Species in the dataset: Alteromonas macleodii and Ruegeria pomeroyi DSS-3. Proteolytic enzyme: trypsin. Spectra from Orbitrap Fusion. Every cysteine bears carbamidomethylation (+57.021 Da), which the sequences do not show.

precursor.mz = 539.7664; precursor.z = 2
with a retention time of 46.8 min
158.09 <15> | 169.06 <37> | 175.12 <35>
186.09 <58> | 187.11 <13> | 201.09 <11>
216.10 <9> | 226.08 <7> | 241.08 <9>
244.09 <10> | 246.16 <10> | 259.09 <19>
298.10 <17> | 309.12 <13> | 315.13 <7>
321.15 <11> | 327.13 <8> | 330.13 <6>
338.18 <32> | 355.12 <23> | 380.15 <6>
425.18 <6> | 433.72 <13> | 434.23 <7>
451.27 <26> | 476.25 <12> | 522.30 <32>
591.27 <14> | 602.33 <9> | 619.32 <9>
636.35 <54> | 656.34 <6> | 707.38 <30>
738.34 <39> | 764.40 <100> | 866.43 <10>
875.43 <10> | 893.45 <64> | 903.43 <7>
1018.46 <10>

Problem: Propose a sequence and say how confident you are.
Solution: ANEGANALYR
Certainty: secure

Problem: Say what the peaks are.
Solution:
175.12: y1
338.18: y2
451.27: y3
522.30: y4
636.35: y5
707.38: y6
764.40: y7
893.45: y8
186.09: b2
315.13: b3
321.15: y2-NH3
619.32: y5-NH3
875.43: y8-H2O
169.06: b2-NH3
298.10: b3-NH3
355.12: b4-NH3
425.18: b5-H2O
158.09: a2
216.10: internal-NE-CO
226.08: internal-NE-H2O
244.09: internal-NE

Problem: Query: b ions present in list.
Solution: b2 and b3.

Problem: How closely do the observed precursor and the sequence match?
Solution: The error is -1.9 ppm, given a calculated m/z of 539.7674.

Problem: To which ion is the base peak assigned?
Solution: m/z 764.40 is due to y7, that is, the last 7 residues (GANALYR), charge 1+.

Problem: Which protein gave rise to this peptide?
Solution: Acetyltransferase, GNAT family (SPO3758, Q5LM05, Ruegeria pomeroyi), residues 211 to 220.